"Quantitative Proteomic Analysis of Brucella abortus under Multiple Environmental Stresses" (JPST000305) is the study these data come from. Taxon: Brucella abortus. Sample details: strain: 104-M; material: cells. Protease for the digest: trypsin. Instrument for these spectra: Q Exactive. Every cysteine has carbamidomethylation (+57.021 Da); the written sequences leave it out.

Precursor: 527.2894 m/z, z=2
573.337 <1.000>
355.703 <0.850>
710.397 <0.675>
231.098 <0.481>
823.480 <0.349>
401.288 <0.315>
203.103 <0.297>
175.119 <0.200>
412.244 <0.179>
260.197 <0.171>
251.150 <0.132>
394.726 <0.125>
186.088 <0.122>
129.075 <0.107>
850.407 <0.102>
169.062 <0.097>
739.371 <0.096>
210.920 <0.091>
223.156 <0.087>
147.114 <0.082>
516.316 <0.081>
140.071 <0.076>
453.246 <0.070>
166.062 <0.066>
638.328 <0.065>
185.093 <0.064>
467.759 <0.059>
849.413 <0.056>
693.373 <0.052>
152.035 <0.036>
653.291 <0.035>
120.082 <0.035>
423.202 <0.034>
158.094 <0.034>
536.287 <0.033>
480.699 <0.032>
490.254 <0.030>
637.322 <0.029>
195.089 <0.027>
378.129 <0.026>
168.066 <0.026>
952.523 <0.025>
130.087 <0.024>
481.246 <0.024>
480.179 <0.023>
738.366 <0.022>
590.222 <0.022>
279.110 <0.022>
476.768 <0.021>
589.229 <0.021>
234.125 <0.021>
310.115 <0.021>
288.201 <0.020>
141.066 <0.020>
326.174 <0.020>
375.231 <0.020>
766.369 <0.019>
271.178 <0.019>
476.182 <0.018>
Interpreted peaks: y1-NH3 158.09 | y1 175.12 | HG internal 195.09 | a2 203.10 | LH-CO internal 223.16 | b2 231.10 | LH internal 251.15 | y2-NH3 271.18 | y2 288.20 | HGD internal 310.12 | b3-H2O 326.17 | y6++ 355.70 | y3 401.29 | y7++ 412.24 | LHGD internal 423.20 | a4 453.25 | y8-H2O++ 467.76 | y8++ 476.77 | b4 481.25 | y4 516.32 | y5 573.34 | b6 653.29 | y6-NH3 693.37 | y6 710.40 | b7 766.37 | y7 823.48 | y8 952.52
Peptide matches:
  TELHGDILR 99%
PTMs: none | Molecular formula: C45H76N14O15 | Precursor error: +2.6 ppm | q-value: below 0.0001